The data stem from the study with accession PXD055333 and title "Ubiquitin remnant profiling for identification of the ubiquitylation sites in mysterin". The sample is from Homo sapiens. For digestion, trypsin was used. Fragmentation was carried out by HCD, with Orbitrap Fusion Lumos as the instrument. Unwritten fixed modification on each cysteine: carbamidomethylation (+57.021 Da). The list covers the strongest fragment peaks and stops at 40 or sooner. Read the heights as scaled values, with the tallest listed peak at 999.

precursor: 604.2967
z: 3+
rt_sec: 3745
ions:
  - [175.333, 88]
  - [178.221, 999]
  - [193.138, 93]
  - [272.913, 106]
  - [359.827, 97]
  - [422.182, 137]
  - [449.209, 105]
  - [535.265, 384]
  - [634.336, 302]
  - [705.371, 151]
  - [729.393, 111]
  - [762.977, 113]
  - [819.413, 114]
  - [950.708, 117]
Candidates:
1) LGTDESK(+114.04)FNAVLCSR | 90%
Modified residues: a diglycine remnant of ubiquitin on K7
Bonds covered: 5 of 14
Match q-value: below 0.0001
Organism: Homo sapiens
What each peak is:
* 422.182 = y3
* 535.265 = y4
* 634.336 = y5
* 705.371 = y6
* 819.413 = y7